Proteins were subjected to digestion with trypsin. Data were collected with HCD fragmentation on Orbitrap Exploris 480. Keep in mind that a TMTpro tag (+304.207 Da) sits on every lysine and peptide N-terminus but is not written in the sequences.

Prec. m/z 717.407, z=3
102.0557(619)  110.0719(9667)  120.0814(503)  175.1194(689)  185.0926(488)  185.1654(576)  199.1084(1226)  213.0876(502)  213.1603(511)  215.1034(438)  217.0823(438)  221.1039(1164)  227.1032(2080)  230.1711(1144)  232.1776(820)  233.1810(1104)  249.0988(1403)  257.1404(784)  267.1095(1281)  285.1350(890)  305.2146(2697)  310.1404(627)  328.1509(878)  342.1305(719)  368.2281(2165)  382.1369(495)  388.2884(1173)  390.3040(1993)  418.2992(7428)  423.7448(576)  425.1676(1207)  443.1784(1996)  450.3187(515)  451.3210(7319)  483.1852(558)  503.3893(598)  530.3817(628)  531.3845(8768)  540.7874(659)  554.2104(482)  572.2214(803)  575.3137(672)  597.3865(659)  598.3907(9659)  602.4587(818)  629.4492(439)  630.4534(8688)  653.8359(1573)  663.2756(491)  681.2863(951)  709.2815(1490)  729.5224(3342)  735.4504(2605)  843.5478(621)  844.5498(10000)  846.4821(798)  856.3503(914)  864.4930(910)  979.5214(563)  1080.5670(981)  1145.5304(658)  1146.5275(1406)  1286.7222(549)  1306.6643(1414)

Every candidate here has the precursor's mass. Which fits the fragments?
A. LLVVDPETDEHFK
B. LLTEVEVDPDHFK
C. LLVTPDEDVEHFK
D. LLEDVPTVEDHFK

A: LLVVDPETDEHFK. Matched b and y ions per candidate: 16 for A, 6 for B, 9 for C and 7 for D.

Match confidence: high, 99%
Ion assignments:
- b5, 844.5498
- imm H, 110.0719
- y2, 598.3907
- b2, 531.3845
- b3, 630.4534
- b1, 418.2992
- y1, 451.3210
- b4, 729.5224
- intact tag, 305.2146
- y3, 735.4504
- y3(2+), 368.2281
- PE internal, 227.1032
- DPET internal, 443.1784
- a1, 390.3040
- y8(2+), 653.8359
- PETDEH internal, 709.2815
- y8, 1306.6643
- EH-H2O internal, 249.0988
- EH internal, 267.1095
- PE-CO internal, 199.1084
- y6, 1080.5670
- y4, 864.4930
- HF internal, 285.1350
- PET internal, 328.1509
- a3, 602.4587
- PETDE internal, 572.2214
- y4-H2O, 846.4821
- HF-CO internal, 257.1404
- DPE internal, 342.1305
- y6(2+), 540.7874
- PET-H2O internal, 310.1404
- imm E, 102.0557
- a2, 503.3893
- LV-CO internal, 185.1654
- y4-H2O(2+), 423.7448
- y5, 979.5214
- TDEH internal, 483.1852
- b9, 1286.7222
- LV internal, 213.1603
- imm F, 120.0814
- DP internal, 213.0876
- DEH internal, 382.1369
- DP-CO internal, 185.0926
- TD internal, 217.0823
- VD internal, 215.1034